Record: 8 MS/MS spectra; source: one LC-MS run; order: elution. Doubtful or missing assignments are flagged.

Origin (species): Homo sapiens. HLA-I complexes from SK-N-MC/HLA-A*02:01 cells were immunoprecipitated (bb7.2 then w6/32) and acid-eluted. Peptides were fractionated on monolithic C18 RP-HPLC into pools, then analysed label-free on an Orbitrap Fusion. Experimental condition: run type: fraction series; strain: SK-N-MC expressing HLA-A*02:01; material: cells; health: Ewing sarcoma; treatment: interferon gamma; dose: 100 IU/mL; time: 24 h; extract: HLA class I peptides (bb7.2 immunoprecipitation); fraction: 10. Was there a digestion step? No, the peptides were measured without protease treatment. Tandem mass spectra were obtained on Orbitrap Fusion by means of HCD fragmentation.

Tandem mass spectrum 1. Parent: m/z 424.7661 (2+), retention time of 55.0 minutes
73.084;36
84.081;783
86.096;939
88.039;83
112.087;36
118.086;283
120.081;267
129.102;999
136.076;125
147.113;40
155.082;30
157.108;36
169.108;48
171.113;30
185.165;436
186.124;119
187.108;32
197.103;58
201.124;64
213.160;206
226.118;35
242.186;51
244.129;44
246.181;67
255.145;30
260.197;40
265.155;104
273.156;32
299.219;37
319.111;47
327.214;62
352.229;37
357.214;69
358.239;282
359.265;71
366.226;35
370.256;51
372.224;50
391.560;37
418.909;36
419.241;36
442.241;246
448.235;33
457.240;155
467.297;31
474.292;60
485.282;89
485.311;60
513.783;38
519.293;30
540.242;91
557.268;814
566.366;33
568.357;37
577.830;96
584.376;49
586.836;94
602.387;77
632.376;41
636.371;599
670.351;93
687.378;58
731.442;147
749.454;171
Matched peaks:
immonium K-NH3	84.081
immonium L/I	86.096
y1	118.086
immonium F	120.081
a2	185.165
b2	213.160
a3	242.186
internal-GKS-H2O	255.145
y2	265.155
internal-GKS	273.156
b7++	366.226
internal-GKSV	372.224
b5-H2O	467.297
b5	485.311
b6-H2O	566.366
b6	584.376
y6	636.371
b7	731.442
y7	749.454
Assignment: VLGKSVFV [leaning, 80%]; other [doubtful, 20%]
Probable co-eluting peptide: RGLDDIKDLKV, 3+, precursor 424.58. Ions: y2 246.181, b3 327.214, y3 359.265, b4 442.241, y4 474.292, b5 557.268, y5 602.387, b6 670.351

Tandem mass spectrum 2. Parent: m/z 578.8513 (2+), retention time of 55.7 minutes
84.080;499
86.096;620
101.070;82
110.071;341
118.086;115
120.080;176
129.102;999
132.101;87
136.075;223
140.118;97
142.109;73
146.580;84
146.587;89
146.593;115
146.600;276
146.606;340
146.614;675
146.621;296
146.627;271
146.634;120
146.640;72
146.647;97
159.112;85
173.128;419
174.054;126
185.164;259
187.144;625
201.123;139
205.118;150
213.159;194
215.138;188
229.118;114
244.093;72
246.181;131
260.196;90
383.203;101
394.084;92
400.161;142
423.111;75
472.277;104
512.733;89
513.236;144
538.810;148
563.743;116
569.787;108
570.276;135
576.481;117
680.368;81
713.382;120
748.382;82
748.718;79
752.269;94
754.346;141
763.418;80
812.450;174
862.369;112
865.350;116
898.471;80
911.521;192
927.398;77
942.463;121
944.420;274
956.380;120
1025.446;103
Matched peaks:
immonium K-NH3	84.080
immonium L/I	86.096
immonium Q	101.070
y1	118.086
y2	246.181
b6	713.382
b7	812.450
b8	911.521
Assignment: KLQDLDVVKV [fairly confident, 85%]; other [doubtful, 15%]

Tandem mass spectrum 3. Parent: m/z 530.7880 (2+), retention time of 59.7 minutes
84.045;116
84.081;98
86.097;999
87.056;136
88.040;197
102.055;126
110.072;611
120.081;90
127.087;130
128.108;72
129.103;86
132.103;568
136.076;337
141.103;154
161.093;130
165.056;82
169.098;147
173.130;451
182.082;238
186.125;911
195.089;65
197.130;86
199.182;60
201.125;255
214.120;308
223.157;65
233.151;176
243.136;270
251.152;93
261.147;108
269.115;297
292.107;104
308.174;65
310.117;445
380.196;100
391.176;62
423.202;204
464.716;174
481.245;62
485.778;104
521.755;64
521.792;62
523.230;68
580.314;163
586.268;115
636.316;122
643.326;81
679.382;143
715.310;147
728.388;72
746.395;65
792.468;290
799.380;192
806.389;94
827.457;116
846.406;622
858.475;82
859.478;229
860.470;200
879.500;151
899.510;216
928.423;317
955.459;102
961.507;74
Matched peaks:
immonium E-H2O	84.045
immonium L/I	86.097
immonium E	102.055
immonium H	110.072
immonium Y	136.076
a2	173.130
y1	182.082
b2	201.125
y2	269.115
internal-ELH	380.196
internal-TELH	481.245
b5	580.314
b6	679.382
b7	792.468
b8	879.500
y8	961.507
Assignment: VTELHVISY [fairly confident, 95%]
Probable co-eluting peptide: NVDGHLYEL, 2+, precursor 530.26. Ions: y1 132.103, b2 214.120, y2 261.147, b5 523.230, b6 636.316, b7 799.380, y7 846.406, b8 928.423

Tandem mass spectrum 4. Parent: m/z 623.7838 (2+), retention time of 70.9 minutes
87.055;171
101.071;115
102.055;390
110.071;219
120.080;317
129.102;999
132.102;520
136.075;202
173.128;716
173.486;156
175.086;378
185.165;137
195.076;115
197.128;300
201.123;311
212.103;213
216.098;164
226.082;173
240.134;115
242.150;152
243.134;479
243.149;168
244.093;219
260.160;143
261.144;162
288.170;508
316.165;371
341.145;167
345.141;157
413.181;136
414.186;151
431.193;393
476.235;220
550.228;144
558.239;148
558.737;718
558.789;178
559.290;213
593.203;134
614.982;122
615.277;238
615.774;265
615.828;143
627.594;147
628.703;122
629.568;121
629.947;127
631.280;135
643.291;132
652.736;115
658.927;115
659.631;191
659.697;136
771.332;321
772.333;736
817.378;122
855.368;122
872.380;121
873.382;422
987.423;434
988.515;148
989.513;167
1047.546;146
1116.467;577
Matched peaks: no ion series assigned
Assignment: no peptide assigned

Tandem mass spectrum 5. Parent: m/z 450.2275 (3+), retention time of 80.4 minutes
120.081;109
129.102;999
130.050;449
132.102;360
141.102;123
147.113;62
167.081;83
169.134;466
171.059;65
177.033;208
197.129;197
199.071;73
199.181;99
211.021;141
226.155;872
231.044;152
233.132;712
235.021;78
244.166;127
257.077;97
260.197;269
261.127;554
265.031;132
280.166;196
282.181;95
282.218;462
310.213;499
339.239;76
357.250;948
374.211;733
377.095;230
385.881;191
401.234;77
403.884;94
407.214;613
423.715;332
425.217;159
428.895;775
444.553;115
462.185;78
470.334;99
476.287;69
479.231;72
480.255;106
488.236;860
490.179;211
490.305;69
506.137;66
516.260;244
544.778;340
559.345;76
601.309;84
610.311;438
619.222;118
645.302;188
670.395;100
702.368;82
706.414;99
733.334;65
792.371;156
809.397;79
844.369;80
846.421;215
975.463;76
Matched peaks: no ion series assigned
Assignment: unknown
Several fragments fit a peptide of similar m/z: RLMDEFKIGEL, 3+, precursor 450.91. Ions: y1 132.102, b3 401.234, b4 516.260, y5 559.345, b5 645.302, y6 706.414, b6 792.371

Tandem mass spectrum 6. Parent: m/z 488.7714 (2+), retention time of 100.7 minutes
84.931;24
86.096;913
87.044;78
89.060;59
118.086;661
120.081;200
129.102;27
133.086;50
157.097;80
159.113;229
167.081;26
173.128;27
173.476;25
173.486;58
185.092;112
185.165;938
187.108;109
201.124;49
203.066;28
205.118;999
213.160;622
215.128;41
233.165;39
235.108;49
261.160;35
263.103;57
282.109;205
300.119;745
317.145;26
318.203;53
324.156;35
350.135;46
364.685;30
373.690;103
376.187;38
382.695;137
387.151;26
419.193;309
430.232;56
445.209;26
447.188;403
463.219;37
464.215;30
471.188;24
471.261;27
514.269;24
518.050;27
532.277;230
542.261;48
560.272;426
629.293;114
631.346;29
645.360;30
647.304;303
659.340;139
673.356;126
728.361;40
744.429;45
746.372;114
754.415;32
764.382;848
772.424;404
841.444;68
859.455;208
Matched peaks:
immonium L/I	86.096
y1	118.086
immonium F	120.081
internal-PS-CO	157.097
internal-PS-H2O	167.081
internal-LS-CO	173.128
internal-PS	185.092
a2	185.165
y2-H2O	187.108
internal-LS	201.124
internal-SD	203.066
y2	205.118
b2	213.160
internal-FL-CO	233.165
internal-DF-CO	235.108
internal-FL	261.160
internal-DF	263.103
internal-PSD-H2O	282.109
internal-PSD	300.119
y3	318.203
internal-SDF	350.135
internal-DFL	376.187
internal-PSDF	447.188
internal-SDFL	463.219
internal-PSDFL	560.272
a6	631.346
internal-PSDFLS	647.304
b6	659.340
a7	744.429
y7-H2O	746.372
b7-H2O	754.415
y7	764.382
b7	772.424
b8-H2O	841.444
b8	859.455
Assignment: LVPSDFLSV [fairly confident, 85%]; other [doubtful, 15%]

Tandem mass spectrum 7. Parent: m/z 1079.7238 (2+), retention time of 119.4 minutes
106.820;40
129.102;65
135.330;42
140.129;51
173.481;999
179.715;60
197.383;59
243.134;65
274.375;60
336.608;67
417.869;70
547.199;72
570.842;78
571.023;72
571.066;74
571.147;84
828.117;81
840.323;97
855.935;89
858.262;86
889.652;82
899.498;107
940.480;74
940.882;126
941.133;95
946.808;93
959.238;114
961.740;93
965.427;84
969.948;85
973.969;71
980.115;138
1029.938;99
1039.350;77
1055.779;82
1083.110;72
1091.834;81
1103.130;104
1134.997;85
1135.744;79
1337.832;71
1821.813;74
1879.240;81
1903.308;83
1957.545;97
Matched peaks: no ion series assigned
Assignment: no peptide assigned

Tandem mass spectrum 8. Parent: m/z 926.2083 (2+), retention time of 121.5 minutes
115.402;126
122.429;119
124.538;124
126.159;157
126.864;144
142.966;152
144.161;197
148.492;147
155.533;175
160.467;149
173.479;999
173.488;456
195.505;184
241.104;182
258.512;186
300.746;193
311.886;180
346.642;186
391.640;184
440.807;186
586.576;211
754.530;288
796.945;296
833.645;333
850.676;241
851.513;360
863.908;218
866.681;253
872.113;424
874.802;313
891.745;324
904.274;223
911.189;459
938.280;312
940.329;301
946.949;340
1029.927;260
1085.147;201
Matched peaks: no ion series assigned
Assignment: unassigned